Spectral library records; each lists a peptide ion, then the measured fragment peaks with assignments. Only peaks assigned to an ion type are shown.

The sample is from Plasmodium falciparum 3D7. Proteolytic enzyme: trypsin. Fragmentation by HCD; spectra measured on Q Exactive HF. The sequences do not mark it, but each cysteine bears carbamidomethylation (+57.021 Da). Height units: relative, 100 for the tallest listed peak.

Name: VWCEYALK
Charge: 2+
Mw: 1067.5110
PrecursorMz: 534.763
moz: [84.045, 84.081, 86.097, 129.102, 130.087, 133.043, 136.076, 147.113, 159.092, 258.161, 260.197, 331.234, 453.143, 494.296, 524.182, 783.367]
h: [8, 38, 100, 48, 25, 15, 26, 38, 42, 27, 14, 11, 34, 11, 15, 17]
ion: ["imm E-H2O", "imm K-NH3", "imm L/I", "y1-H2O", "y1-NH3", "imm C(cam)", "imm Y", "y1", "imm W", "a2", "y2", "y3", "internal CEY", "y4", "internal CEYA", "y6"]
Posterior probability: 98%

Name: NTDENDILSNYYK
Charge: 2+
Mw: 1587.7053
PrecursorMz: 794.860
moz: [129.102, 130.086, 136.076, 147.113, 188.102, 198.088, 199.071, 201.124, 202.082, 216.098, 217.081, 245.076, 278.112, 310.176, 313.113, 314.098, 315.166, 343.162, 365.145, 473.242, 474.146, 674.313, 787.393, 900.485, 1015.509]
h: [58, 29, 100, 47, 39, 14, 27, 21, 25, 61, 25, 17, 16, 48, 13, 21, 18, 14, 21, 27, 18, 50, 31, 14, 14]
ion: ["y1-H2O", "y1-NH3", "imm Y", "y1", "a2", "b2-H2O", "b2-NH3", "internal LS", "internal SN", "b2", "internal TD", "internal DE", "internal NY", "y2", "b3-H2O", "b3-NH3", "internal LSN", "internal NDI", "internal SNY", "y3", "internal DEND", "y5", "y6", "y7", "y8"]
Posterior probability: 99%

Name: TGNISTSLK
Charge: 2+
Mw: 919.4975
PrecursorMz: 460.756
moz: [74.061, 84.081, 86.097, 87.056, 129.102, 130.087, 131.081, 147.113, 159.077, 260.197, 347.228, 535.308]
h: [41, 56, 100, 21, 84, 33, 12, 67, 11, 6, 7, 6]
ion: ["a1", "imm K-NH3", "imm L/I", "imm N", "y1-H2O", "y1-NH3", "a2", "y1", "b2", "y2", "y3", "y5"]
Posterior probability: 99%

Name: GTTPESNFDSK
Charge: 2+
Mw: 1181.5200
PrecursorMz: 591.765
moz: [84.045, 84.081, 87.056, 102.055, 120.081, 129.102, 130.086, 141.066, 147.113, 159.077, 234.145, 242.113, 314.135, 349.172, 428.177, 462.209, 496.240, 690.271, 697.314, 826.359, 923.415]
h: [32, 71, 15, 19, 27, 89, 32, 31, 47, 16, 100, 34, 17, 18, 15, 29, 21, 24, 59, 41, 40]
ion: ["imm E-H2O", "imm K-NH3", "imm N", "imm E", "imm F", "y1-H2O", "y1-NH3", "b2-H2O", "y1", "b2", "y2", "b3-H2O", "internal PES", "y3", "internal PESN", "y8^2", "y4", "internal PESNFD", "y6", "y7", "y8"]
Posterior probability: 99%